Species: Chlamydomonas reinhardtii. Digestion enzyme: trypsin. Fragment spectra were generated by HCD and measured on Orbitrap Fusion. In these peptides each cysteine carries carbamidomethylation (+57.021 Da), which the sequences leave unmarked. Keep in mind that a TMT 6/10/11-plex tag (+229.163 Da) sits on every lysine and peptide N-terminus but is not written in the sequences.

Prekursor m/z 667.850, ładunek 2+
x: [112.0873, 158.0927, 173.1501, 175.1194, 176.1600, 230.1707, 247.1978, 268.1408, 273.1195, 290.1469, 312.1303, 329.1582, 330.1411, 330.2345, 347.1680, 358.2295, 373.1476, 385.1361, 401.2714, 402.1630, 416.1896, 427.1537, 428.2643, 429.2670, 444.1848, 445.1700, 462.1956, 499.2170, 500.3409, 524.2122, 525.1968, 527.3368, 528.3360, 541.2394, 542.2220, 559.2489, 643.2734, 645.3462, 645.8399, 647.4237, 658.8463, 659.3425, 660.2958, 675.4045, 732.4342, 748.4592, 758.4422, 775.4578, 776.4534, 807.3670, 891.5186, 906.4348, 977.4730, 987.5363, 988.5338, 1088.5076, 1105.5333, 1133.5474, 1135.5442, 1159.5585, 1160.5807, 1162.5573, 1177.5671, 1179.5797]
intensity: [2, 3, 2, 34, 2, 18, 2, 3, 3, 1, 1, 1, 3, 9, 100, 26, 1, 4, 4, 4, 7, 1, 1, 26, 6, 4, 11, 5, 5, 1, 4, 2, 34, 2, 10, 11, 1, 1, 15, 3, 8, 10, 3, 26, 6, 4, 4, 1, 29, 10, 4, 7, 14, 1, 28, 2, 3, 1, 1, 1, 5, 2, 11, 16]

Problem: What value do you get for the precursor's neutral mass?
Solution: The neutral mass is 1333.685 Da, from (m/z − 1.00728) × 2.

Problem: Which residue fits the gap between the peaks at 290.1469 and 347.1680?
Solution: The residue matching the gap of 57.0211 is glycine (G), residue mass 57.0215.

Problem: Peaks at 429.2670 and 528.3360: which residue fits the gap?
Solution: Observed difference: 99.0690. Matching residue: valine (V). Residue mass: 99.0684.

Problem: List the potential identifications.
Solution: QAVFTPN[Deamidated]GDR
Reliability: 99%

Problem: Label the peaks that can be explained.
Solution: y1 = 175.1194; y2 = 290.1469; y3 = 347.1680; y4 = 462.1956; y5 = 559.2489; y6 = 660.2958; y7 = 807.3670; y8 = 906.4348; y9 = 977.4730; b1 = 358.2295; b2 = 429.2670; b3 = 528.3360; b4 = 675.4045; b5 = 776.4534; b7 = 988.5338; b9 = 1160.5807; y1-NH3 = 158.0927; y2-NH3 = 273.1195; y3-H2O = 329.1582; y3-NH3 = 330.1411; y4-H2O = 444.1848; y4-NH3 = 445.1700; y5-H2O = 541.2394; y5-NH3 = 542.2220; y6-NH3 = 643.2734; b5-H2O = 758.4422; a1 = 330.2345; a2 = 401.2714; a3 = 500.3409; a5 = 748.4592; precursor-H2O++ = 658.8463; precursor-NH3++ = 659.3425; internal-PN[Deamidated]GD = 385.1361; Imm-R-NH3 = 112.0873; intact tag = 230.1707

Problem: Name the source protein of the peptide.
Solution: Ion transport domain-containing protein (CHLRE_10g434600v5, A0A2K3DA34), residues 278 to 287.

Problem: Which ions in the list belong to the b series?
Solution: b1, b2, b3, b4, b5, b7 and b9.

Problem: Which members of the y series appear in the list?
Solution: y1, y2, y3, y4, y5, y6, y7, y8 and y9.